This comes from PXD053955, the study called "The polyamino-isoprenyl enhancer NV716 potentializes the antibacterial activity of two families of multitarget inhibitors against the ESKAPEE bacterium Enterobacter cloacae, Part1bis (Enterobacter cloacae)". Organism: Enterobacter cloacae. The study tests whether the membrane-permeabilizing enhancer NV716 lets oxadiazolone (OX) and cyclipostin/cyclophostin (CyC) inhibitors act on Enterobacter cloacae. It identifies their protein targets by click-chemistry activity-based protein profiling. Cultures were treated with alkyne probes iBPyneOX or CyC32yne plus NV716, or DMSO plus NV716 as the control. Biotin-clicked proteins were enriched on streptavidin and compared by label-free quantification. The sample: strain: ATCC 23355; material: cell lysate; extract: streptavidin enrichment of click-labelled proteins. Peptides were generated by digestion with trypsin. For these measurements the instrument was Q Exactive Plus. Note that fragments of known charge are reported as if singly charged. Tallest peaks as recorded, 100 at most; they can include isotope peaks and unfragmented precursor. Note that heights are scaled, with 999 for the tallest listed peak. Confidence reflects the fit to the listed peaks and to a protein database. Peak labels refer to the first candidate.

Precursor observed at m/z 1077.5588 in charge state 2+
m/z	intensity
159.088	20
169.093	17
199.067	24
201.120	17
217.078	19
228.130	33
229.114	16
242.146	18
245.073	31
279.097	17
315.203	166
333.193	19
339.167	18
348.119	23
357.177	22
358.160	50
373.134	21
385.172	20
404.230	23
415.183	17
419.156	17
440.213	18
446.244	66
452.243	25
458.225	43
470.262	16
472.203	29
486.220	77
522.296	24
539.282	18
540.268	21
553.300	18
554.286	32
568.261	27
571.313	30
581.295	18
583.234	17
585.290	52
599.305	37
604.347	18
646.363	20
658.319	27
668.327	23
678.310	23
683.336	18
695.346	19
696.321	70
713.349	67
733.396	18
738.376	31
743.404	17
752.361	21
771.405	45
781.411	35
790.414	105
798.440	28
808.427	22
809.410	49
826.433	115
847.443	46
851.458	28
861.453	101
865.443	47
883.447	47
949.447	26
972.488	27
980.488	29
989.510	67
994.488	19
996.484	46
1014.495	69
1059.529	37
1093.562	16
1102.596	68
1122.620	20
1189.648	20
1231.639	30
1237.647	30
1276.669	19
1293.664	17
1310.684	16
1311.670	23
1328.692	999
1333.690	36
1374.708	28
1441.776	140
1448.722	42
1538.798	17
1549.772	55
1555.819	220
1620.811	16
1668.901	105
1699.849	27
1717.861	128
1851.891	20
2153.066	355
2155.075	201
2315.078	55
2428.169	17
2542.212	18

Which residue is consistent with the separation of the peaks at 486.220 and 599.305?
Peak-to-peak difference 113.085; matches leucine or isoleucine (L/I), residue mass 113.084.

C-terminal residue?
K, lysine.

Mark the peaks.
315.203 y3, 446.244 y4, 646.363 y6, 733.396 y7, 790.414 y8, 861.453 y9, 989.510 y10, 1102.596 y11, 1231.639 y12, 1328.692 y13, 1441.776 y14, 1555.819 y15, 1668.901 y16, 357.177 b4, 486.220 b5, 599.305 b6, 713.349 b7, 826.433 b8, 1293.664 b12, 972.488 y10-17, 1310.684 y13-18, 1311.670 y13-17, 1538.798 y15-17, 339.167 b4-18, 581.295 b6-18, 696.321 b7-17, 808.427 b8-18, 809.410 b8-17, 458.225 a5, 571.313 a6, 798.440 a8, 358.160 internal-LN(deam)E, 415.183 internal-GLN(deam)E, 470.262 internal-EINL, 472.203 internal-N(deam)EIN, 539.282 internal-PELQA

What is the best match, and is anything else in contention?
AGLN(deam)EINLPELQAGSSIMPAK (98%)

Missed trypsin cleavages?
No, none.